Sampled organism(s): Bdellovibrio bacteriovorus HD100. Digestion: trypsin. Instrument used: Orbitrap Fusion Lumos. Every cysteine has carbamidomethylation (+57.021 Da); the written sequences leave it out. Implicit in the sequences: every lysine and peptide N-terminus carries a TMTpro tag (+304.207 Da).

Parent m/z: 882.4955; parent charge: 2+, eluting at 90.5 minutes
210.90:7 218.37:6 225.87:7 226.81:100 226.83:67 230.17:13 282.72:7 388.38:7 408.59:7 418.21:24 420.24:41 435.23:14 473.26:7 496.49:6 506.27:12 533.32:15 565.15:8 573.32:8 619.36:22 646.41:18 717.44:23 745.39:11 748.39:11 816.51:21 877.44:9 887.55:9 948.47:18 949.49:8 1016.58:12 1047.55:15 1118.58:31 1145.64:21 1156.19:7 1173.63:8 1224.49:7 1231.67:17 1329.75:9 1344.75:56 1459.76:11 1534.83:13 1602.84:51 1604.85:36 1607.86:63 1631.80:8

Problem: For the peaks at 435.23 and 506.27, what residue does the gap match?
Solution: The gap comes to 71.04. The residue that fits is alanine (A), residue mass 71.04.

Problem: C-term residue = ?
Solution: Arginine, R.

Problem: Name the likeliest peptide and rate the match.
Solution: DLLAVAEELAPYR - 0.99

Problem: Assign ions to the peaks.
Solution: 418.21: y3-NH3, 420.24: b1, 435.23: y3, 506.27: y4, 533.32: b2, 619.36: y5, 646.41: b3, 717.44: b4, 748.39: y6, 816.51: b5, 877.44: y7, 887.55: b6, 948.47: y8, 1016.58: b7, 1047.55: y9, 1118.58: y10, 1145.64: b8, 1231.67: y11, 1329.75: b10, 1344.75: y12